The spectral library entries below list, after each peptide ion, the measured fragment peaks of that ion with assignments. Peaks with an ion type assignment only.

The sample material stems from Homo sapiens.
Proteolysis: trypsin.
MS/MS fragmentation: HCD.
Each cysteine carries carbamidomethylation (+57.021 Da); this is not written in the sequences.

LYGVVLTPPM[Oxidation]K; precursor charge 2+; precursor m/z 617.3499
129.1025 4 y1-H2O+
136.0756 38 imm. Y
147.1128 4 y1+
249.1597 85 a2+
256.1653 7 int GVV
277.1549 40 b2+
320.1608 8 int YGV
334.1762 39 b3+
391.2024 5 y3+
405.2492 9 a4+
424.2562 29 y4-CH4SO+
433.2448 15 b4+
488.2539 100 y4+
589.3007 16 y5+
702.3837 27 y6+
737.4540 14 y7-CH4SO+
801.4545 41 y7+
893.5473 14 y9-CH4SO+
957.5427 36 y9+
Probability: 99%

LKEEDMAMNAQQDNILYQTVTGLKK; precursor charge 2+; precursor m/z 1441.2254
129.1020 63 y1-H2O+
275.2064 27 y2+
445.3112 47 y4+
546.3588 90 y5+
615.2943 70 b5+
645.4244 47 y6+
746.3403 27 b6+
746.4749 64 y7+
817.3718 47 b7+
874.5274 45 y8+
948.4081 51 b8+
1037.5912 79 y9+
1062.4586 23 b9+
1133.4832 23 b10+
1150.6733 62 y10+
1261.5643 60 b11+
1432.2031 28 prec-H2O++
1432.7206 100 prec-NH3++
1504.6279 25 b13+
1620.8820 26 y14+
1748.9331 21 y15+
1820.0001 23 y16+
2065.0334 18 y18+
Probability: 98%